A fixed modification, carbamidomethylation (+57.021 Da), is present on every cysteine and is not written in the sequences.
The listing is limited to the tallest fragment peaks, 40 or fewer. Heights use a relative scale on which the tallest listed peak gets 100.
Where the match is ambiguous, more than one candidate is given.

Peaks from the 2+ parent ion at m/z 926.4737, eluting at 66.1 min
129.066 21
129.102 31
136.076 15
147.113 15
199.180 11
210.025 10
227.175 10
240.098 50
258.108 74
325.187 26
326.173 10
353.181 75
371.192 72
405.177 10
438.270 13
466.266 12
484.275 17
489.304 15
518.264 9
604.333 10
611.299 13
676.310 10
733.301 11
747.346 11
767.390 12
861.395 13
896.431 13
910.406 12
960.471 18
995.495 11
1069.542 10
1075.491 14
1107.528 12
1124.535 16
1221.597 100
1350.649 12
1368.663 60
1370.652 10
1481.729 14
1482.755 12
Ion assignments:
129.102 → y1-H2O
136.076 → imm Y
147.113 → y1
199.180 → internal LI-CO
227.175 → internal LI
240.098 → b2-H2O
258.108 → b2
326.173 → internal PEV
353.181 → b3-H2O
371.192 → b3
466.266 → b4-H2O
484.275 → b4
489.304 → y4
604.333 → y5
611.299 → y10++
733.301 → internal PEVEYD
767.390 → y6
896.431 → y7
995.495 → y8
1107.528 → y9-NH3
1124.535 → y9
1221.597 → y10
1350.649 → y11-H2O
1368.663 → y11
1481.729 → y12
Leading candidate: EQLIFPEVEYDKVDK
P(correct): 99%
Next best: n/a
Mods: none
Calculated mass: 1850.9302 Da
Bond coverage: 11 of 14
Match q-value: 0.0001

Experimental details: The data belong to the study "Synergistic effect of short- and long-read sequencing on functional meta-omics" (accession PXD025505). Digestion enzyme: trypsin. The instrument was Q Exactive HF.